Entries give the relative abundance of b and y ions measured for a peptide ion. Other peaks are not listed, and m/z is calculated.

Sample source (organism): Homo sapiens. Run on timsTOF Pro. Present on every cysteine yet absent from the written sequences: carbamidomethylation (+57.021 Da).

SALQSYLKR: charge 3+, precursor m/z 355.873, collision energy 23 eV
303.214 57 y2
397.730 75 y6(2+)
416.298 52 y3
454.272 82 y7(2+)
487.251 31 b5
579.361 63 y4
666.393 87 y5
794.452 100 y6

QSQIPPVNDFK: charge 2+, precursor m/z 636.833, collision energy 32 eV
457.241 100 b4
523.251 59 y4
719.372 54 y6
816.425 32 y7
929.509 55 y8

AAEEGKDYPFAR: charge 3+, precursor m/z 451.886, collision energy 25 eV
272.124 18 b3
393.224 56 y3
448.735 4 y7(2+)
477.246 16 y8(2+)
490.277 100 y4
541.767 32 y9(2+)
606.288 23 y10(2+)
641.807 13 y11(2+)
653.341 36 y5
701.310 15 b7
768.367 53 y6
864.373 12 b8
896.462 9 y7
953.484 9 y8
1082.526 12 y9

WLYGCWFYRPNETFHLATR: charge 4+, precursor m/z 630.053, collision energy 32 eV
276.167 33 y2
299.177 28 y5(2+)
300.171 47 b2
347.204 48 y3
423.235 100 y7(2+)
460.288 14 y4
593.304 91 y10(2+)
597.347 30 y5
671.355 44 y11(2+)
680.286 25 b5
744.415 85 y6
752.886 65 y12(2+)
826.421 58 y13(2+)
919.460 53 y14(2+)
999.476 23 y15(2+)
1027.986 36 y16(2+)
1088.548 14 y9
1109.518 57 y17(2+)
1185.601 38 y10

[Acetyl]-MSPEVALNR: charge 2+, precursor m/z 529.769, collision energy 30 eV
402.246 65 y3
473.283 89 y4
572.352 69 y5
701.394 74 y6
798.447 100 y7

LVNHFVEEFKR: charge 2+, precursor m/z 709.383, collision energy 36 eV
579.325 100 y4
708.367 53 y5
710.398 83 b6
807.436 78 y6
839.441 49 b7
954.504 27 y7
1205.606 20 y9

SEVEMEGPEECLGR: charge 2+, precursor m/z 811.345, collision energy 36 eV
217.082 94 b2
232.140 66 y2
316.150 73 b3
445.193 55 b4
505.255 35 y4
576.233 39 b5
634.298 44 y5
705.276 57 b6
762.297 47 b7
763.340 27 y6
860.393 51 y7
917.415 100 y8
1046.457 78 y9
1117.435 37 b10
1177.498 30 y10
1306.540 56 y11

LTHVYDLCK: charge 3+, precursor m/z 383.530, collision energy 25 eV
307.143 57 y2
352.198 35 b3
420.228 62 y3
451.266 38 b4
467.726 98 y7(2+)
518.250 40 y8(2+)
535.254 80 y4
698.318 100 y5
729.357 38 b6
797.386 51 y6

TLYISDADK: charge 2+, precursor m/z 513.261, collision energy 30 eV
215.139 44 b2
262.140 48 y2
491.286 52 b4
535.236 100 y5
578.318 57 b5
811.383 87 y7
924.467 48 y8

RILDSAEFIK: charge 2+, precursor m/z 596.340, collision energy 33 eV
260.197 62 y2
407.265 13 y3
498.303 100 b4
585.336 29 b5
656.373 71 b6
694.377 28 y6
785.415 54 b7
809.404 18 y7
922.488 33 y8
932.484 72 b8
1045.568 35 b9